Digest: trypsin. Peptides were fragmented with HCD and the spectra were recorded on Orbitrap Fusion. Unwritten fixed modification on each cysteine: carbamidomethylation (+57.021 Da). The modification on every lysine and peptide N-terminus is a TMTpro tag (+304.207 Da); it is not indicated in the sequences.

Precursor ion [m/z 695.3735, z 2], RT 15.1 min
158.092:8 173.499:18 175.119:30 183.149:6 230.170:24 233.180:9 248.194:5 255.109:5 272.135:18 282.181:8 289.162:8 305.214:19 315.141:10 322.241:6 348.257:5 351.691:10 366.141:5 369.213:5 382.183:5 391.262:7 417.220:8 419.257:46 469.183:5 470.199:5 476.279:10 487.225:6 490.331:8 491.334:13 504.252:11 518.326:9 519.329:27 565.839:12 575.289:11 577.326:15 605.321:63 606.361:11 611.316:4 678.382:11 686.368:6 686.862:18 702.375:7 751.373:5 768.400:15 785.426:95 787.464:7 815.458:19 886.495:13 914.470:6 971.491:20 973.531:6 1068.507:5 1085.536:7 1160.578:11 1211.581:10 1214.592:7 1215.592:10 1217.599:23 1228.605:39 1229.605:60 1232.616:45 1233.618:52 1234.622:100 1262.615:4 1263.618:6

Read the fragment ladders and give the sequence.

Charge 2+ and m/z 695.3735 put the neutral mass of the precursor at 1388.732 Da.

The y series is read from the C-terminus and starts from water plus a proton (19.018):
y1 175.119: +156.101 = R
y2 289.162: +114.043 = N
y3 417.220: +128.058 = Q
y4 504.252: +87.032 = S
y5 575.289: +71.037 = A
y7 785.426: +210.137 = tentatively L/I + P, order unknown
y8 914.470: +129.044 = E
y9 971.491: +57.021 = G
Taking the last y ion from MH+ leaves 418.25 = N with the terminal +304.21

b series read N-terminus first; origin at a proton (1.007):
b1 419.257: +418.250 = N with the terminal +304.21
b2 476.279: +57.022 = G
b3 605.321: +129.042 = E
b4 702.375: +97.054 = P
b5 815.458: +113.083 = L/I
b6 886.495: +71.037 = A
b7 973.531: +87.036 = S
How far from the last b ion to MH+ minus water? 398.20 = a stretch of undetermined residues

The matched peptide is NGEPLASQNR, calculated mass 1388.733 Da. Note that the steps do not separate L from I.

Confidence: confident
Ion assignments: 785.426 is y7 | 605.321 is b3 | 419.257 is b1 | 175.119 is y1 | 971.491 is y9 | 305.214 is cleaved tag | 815.458 is b5 | 686.862 is prec-NH3 2+ | 272.135 is y2-NH3 | 577.326 is a3 | 768.400 is y7-NH3 | 886.495 is b6 | 504.252 is y4 | 575.289 is y5 | 476.279 is b2 | 417.220 is y3 | 158.092 is y1-NH3 | 289.162 is y2 | 282.181 is int. PLA | 702.375 is b4 | 391.262 is a1 | 787.464 is a5 | 973.531 is b7 | 487.225 is y4-NH3 | 914.470 is y8 | 686.368 is prec-H2O 2+ | 369.213 is int. PLAS | 611.316 is int. PLASQN